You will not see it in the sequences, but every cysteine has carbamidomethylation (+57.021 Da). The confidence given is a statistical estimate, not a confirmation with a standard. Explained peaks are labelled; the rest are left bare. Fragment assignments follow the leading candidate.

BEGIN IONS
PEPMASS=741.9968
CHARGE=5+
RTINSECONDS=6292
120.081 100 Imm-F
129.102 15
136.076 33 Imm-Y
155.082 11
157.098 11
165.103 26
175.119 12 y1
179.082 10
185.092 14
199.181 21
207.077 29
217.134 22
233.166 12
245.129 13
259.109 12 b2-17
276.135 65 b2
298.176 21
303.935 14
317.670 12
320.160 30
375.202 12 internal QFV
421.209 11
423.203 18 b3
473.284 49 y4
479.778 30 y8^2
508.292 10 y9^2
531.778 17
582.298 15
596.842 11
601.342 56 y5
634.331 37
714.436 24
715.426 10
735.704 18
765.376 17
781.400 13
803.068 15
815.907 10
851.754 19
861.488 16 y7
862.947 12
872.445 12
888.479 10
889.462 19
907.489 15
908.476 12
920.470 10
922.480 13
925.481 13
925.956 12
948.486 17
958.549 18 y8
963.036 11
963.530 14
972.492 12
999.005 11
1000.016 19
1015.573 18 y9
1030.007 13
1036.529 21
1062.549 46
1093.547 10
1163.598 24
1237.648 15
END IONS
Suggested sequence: FQFVEVPGNHYIHMNKPQVVAGVVGPFLQGLQR
Reliability: 90%
Other possibilities: none close
Elemental formula: C172H261N47O43S; Monoisotopic mass: 3704.9402 Da; Protein match: Serine hydrolase-like protein (Serhl, Q9EPB5); Position in protein: 273-305; Protein's organism: Mus musculus; Residues whose order the peaks leave open: F1-Q2, V4-V24, F27-L28, G30-Q32

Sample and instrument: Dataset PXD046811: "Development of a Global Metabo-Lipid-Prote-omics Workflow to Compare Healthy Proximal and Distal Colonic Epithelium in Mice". The sample was obtained from Mus musculus. Sample details: genotype: wild type; health: healthy. Peptides were generated by digestion with trypsin. Spectra from Q Exactive HF-X, fragmentation method HCD.